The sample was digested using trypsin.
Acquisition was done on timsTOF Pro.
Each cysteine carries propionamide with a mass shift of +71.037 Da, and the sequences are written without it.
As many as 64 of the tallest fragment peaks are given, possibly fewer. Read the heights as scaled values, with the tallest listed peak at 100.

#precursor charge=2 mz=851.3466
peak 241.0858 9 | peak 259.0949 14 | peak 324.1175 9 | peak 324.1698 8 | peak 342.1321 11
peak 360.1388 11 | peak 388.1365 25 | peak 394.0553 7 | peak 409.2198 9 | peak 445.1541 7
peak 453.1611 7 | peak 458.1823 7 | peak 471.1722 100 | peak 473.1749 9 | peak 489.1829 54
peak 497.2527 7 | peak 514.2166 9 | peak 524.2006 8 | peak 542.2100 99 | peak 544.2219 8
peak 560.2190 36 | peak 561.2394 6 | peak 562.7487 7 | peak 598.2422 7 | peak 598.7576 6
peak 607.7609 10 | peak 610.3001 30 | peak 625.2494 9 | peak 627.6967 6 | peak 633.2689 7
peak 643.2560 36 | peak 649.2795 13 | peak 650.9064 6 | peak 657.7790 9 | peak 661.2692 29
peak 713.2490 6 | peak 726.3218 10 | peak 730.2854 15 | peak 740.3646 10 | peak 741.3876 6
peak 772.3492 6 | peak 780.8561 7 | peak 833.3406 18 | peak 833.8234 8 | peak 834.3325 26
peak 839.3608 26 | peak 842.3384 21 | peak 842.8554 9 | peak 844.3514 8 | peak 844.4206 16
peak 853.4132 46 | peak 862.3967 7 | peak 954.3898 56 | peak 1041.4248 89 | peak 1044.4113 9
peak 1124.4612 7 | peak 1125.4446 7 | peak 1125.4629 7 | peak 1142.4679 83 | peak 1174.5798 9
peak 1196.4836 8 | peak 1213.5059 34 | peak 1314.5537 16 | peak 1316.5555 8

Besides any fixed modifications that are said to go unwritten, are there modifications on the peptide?
Yes, it carries acetylation on the N-terminus.

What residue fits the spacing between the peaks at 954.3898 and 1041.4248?
The residue mass of serine (S) is 87.0320, which matches the gap of 87.0350.

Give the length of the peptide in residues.
It contains 15 residues.

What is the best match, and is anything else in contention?
(ac)-SEETATSDNDNSYAR
Probability correct: 0.99

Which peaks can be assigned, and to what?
{"b2-H2O": 241.0858, "b2": 259.0949, "a3": 360.1388, "b3": 388.1365, "y3": 409.2198, "b4-H2O": 471.1722, "b4": 489.1829, "b5-H2O": 542.2100, "b5": 560.2190, "y5": 610.3001, "a6": 633.2689, "b6-H2O": 643.2560, "y12 2+": 657.7790, "b6": 661.2692, "b7-H2O": 730.2854, "y7": 839.3608, "p-H2O 2+": 842.3384, "y8": 954.3898, "y9": 1041.4248, "y10-H2O": 1124.4612, "y10-NH3": 1125.4446, "y10-H2O isotope": 1125.4629, "y10": 1142.4679, "y11-NH3": 1196.4836, "y11": 1213.5059, "y12": 1314.5537}

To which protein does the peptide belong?
Sprouty-related, EVH1 domain-containing protein 1 (SPRED1, Q7Z699), residues 2 to 16.

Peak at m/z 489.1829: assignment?
The peak at m/z 489.1829 is assigned to b4, which represents the first 4 residues (SEET), charge 1+.

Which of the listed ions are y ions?
y3, y5, y7, y8, y9, y10, y11 and y12.